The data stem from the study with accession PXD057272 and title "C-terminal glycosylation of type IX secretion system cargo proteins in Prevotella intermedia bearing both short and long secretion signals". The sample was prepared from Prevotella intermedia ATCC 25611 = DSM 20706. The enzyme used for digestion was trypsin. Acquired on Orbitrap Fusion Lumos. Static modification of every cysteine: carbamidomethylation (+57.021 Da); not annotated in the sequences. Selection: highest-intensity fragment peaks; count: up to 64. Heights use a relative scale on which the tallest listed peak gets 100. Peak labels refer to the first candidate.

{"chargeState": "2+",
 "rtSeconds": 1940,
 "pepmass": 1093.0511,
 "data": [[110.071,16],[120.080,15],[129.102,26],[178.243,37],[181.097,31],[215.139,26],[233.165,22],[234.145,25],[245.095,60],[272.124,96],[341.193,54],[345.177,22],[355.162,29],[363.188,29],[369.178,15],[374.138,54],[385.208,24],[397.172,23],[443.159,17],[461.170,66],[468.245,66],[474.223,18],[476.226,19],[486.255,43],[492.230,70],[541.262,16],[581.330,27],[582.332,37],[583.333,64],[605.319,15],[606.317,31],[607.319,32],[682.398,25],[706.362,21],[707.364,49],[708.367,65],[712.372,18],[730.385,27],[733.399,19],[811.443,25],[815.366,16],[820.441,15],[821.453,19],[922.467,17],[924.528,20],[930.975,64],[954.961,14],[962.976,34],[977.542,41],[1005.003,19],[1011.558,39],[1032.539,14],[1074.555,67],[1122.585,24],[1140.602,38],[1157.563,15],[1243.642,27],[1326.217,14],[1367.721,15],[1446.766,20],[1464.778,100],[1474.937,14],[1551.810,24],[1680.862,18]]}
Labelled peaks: y3 +HGK at 341.193 | y5 +NK at 583.333 | y6 +V at 682.398 | y7 +E at 811.443 | y8 +I at 924.528 | y9 +S at 1011.558 | y10 +E at 1140.602 | y12 +NI at 1367.721 | y13 +P at 1464.778 | y14 +S at 1551.810 | y15 +E at 1680.862 | y17^2+ +PM[Oxidation] at 962.976 | y1-H2O at 129.102 | y10-H2O at 1122.585 | y13-H2O at 1446.766 | y17-CH4SO^2+ at 930.975 | a2 at 233.165 | PM[Oxidation]E internal at 374.138 | PM[Oxidation]ES internal at 461.170 | PNIES internal at 541.262 | H immonium at 110.071 | F immonium at 120.080
Top hit: IFPM[Oxidation]ESPNIESIEVNKHGK
Estimated probability: 0.99
Molecular formula: C96H153N25O31S
Theoretical neutral mass: 2184.0885 Da
Error: -0.4 ppm
Share of listed intensity explained: 38%
Bond coverage: 12 of 18
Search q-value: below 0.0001
Protein match: Large ribosomal subunit protein bL19 (rplS, A0A0S3UJ76)
Location: 73-91
Taxon: Prevotella intermedia
Precursor neutral mass: 2184.088 Da
Stretches of unproven order: I1-F2, P3-M4, N8-I9, N15-K16, H17-K19